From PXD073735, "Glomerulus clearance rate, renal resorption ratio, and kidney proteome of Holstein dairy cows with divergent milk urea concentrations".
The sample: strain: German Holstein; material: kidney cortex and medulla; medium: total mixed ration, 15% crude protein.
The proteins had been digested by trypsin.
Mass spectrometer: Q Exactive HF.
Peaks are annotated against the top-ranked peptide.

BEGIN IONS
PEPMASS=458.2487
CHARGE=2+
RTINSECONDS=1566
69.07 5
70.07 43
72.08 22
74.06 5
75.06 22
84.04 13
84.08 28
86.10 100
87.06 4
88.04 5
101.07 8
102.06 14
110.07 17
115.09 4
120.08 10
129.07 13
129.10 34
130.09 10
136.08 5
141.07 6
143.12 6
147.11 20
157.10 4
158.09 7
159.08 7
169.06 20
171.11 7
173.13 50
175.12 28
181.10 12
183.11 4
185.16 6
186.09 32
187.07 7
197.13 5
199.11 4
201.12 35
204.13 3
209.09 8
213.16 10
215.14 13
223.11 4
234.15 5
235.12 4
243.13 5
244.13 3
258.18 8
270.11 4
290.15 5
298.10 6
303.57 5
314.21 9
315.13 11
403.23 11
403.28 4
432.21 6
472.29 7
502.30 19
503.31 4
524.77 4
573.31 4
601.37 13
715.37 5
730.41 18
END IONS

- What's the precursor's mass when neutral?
  From (m/z − 1.00728) × 2 we get 914.483 Da.

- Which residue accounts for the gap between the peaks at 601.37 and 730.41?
  Taking the difference yields 129.04, in agreement with glutamate (E), residue mass 129.04.

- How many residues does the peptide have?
  Its length is 8 residues.

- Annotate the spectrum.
  72.08 is imm V, 84.04 is imm E-H2O, 86.10 is imm L/I, 88.04 is imm D, 101.07 is imm Q, 102.06 is imm E, 158.09 is a2, 169.06 is b2-NH3, 175.12 is y1, 186.09 is b2, 290.15 is y2, 298.10 is b3-NH3, 315.13 is b3, 403.23 is y3, 502.30 is y4, 601.37 is y5, 730.41 is y6

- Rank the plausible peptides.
  GQEVVLDR
Estimated confidence: firm

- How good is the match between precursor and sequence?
  The mass error is +0.8 ppm, as the calculated m/z is 458.2483.